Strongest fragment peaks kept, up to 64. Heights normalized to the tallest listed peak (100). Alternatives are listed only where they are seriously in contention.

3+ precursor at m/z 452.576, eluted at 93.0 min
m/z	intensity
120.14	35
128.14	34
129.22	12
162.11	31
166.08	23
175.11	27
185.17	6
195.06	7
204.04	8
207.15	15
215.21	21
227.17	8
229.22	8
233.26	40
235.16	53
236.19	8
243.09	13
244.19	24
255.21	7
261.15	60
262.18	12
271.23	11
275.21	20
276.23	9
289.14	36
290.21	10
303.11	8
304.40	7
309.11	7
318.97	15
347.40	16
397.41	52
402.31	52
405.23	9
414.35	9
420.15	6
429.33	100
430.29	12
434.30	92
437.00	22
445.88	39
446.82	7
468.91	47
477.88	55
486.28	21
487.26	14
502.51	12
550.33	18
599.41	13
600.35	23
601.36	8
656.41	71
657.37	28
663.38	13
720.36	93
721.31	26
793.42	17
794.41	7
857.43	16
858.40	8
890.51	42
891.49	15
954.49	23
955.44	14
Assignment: [+42.0106]-VFIPHGLIM[+15.9949]DR
Probability correct: 85%
PTMs: acetylation on the N-terminus and oxidation on M9
Molecular formula: C62H98N16O16S
Calculated mass: 1354.7067 Da
Matched intensity: 39%
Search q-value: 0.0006
Precursor neutral mass: 1354.706 Da
Residues whose order the peaks leave open: V1-F2, I8-D10
Fragment annotation: 429.33: y7(2+) | 720.36: y6 | 261.15: a2 | 477.88: y8(2+) | 402.31: b3 | 289.14: b2 | 120.14: imm(F) | 175.11: y1 | 721.31: y6 isotope | 954.49: y8 | 550.33: y4 | 347.40: b6(2+) | 857.43: y7 | 318.97: b5(2+) or y8(3+) | 955.44: y8 isotope | 663.38: y5 | 271.23: b2-18 | 858.40: y7 isotope

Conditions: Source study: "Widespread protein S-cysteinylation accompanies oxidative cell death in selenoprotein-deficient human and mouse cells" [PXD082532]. The study's record names Homo sapiens and Mus musculus. Recorded for this sample: extract: in-gel tryptic digest. The sample was digested using trypsin. Run on Orbitrap Fusion Lumos, fragmented with HCD. Expect fragment mass errors of up to 0.5 m/z.